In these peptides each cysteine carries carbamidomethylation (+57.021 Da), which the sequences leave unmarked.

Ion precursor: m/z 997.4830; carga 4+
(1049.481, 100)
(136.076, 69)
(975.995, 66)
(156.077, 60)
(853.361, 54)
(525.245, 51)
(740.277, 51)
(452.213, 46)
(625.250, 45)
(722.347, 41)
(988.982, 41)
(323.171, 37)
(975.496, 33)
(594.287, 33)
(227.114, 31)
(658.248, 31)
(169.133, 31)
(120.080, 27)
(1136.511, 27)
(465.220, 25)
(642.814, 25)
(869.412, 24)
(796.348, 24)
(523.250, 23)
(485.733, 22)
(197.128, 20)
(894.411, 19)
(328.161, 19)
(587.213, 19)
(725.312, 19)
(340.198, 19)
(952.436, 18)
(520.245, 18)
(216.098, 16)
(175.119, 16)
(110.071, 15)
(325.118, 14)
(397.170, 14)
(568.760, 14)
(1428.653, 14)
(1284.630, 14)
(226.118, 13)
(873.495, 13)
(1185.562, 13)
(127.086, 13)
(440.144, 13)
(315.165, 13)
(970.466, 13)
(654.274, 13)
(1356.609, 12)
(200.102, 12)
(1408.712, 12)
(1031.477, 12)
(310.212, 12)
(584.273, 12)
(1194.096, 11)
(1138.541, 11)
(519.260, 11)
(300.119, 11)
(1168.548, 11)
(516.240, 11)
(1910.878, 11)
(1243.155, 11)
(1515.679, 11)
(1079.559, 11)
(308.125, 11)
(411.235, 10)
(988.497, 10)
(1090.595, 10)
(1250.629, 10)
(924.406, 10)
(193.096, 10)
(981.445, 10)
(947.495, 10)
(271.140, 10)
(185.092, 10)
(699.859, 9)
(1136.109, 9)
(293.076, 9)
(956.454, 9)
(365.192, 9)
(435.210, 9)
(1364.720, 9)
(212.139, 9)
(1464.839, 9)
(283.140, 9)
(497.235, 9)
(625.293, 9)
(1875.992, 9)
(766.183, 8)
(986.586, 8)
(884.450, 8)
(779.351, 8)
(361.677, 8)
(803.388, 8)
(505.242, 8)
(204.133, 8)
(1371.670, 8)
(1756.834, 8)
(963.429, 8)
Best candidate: SDPPQEAAQFTSQVIILNHPGQISAGYSPVIDCHTAH with an M+1 precursor
Est. probability: 0.90
Runners-up: none close
Molecular formula: C174H265N49O57S; Monoisotopic mass: 3984.9065 Da; Bonds covered: 18 of 36; Protein: Elongation factor 1-alpha 2 (EEF1A2, Q05639); Residues: 331-367; Taxon: Homo sapiens; Neutral mass: 3985.903 Da (M+1 peak); Residues the ladder does not order: S1-P3, Q5-E6, F10-V14, I15-A25, G26-Y27
Marked peaks:
110.07  Imm-H
120.08  Imm-F
136.08  Imm-Y
156.08  y1
169.13  internal PV-CO
185.09  internal SP
197.13  internal PV
200.10  internal AQ
216.10  internal SQ
226.12  internal PQ
227.11  y2
271.14  internal AAQ
283.14  internal PGQ
300.12  b3
308.13  internal GYS
310.21  internal PVI
315.17  internal SQV
323.17  internal PPQ
328.16  y3
365.19  internal LNH
397.17  b4
452.21  internal PPQE
465.22  y4
497.24  internal PQEAA
516.24  y9-H2O++
523.25  internal PPQEA
525.25  y9++
568.76  y10++
594.29  internal PPQEAA
625.25  y5
625.29  internal PQEAAQ
654.27  b6
725.31  b7
740.28  y6
796.35  b8
853.36  y7
869.41  y16-H2O++
924.41  b9
952.44  y8
1031.48  y9-H2O
1049.48  y9
1136.51  y10
1185.56  y22-NH3++
1250.63  y23++
1356.61  y12

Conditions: Sample organism: Homo sapiens. Experimental condition: clinical group: histologically normal; time: adult; material: frontal cortex; extract: basic reversed-phase peptide fractionation; method: basic reversed-phase fractionation, LTQ Orbitrap Elite; fraction: 18. Acquired with HCD fragmentation.